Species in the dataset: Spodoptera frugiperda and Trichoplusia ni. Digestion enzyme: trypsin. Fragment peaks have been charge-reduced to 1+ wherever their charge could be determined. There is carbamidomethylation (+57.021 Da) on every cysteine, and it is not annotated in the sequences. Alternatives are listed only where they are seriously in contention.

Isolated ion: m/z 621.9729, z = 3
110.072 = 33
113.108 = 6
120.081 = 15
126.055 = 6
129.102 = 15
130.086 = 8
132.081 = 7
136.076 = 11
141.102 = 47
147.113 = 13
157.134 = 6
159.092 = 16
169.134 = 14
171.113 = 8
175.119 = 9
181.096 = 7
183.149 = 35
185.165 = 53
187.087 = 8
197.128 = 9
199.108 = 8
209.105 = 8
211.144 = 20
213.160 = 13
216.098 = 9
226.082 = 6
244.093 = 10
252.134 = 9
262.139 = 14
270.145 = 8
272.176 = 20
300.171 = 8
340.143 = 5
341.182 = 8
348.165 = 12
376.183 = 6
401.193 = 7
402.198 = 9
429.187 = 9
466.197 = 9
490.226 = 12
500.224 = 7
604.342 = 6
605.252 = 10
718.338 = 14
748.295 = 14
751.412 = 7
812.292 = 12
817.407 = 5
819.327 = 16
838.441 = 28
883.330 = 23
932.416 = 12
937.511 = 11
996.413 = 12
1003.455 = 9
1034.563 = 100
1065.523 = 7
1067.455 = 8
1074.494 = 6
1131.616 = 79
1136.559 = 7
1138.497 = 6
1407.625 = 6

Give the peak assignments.
110.072 immonium H; 120.081 immonium F; 129.102 y1-H2O+; 130.086 y1-NH3+; 136.076 immonium Y; 147.113 y1+; 159.092 immonium W; 262.139 y2+; 272.176 a2+; 300.171 b2+; 376.183 y3+; 429.187 internal AGYH; 490.226 y4+; 605.252 y5+; 718.338 y6+; 817.407 y7+; 1065.523 y9+; 1136.559 y10+

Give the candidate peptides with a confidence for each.
IWAGYHATFVLDNNDK [very strong]

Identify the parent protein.
Regulator of chromosome condensation isoform X1 (LOC118276655, A0A9R0DF94, Spodoptera frugiperda), residues 251 to 266 (shared; other genes: 1).

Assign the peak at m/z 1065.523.
The m/z 1065.523 peak is y9+, meaning the last 9 residues (TFVLDNNDK), charge 1+.

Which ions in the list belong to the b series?
b2.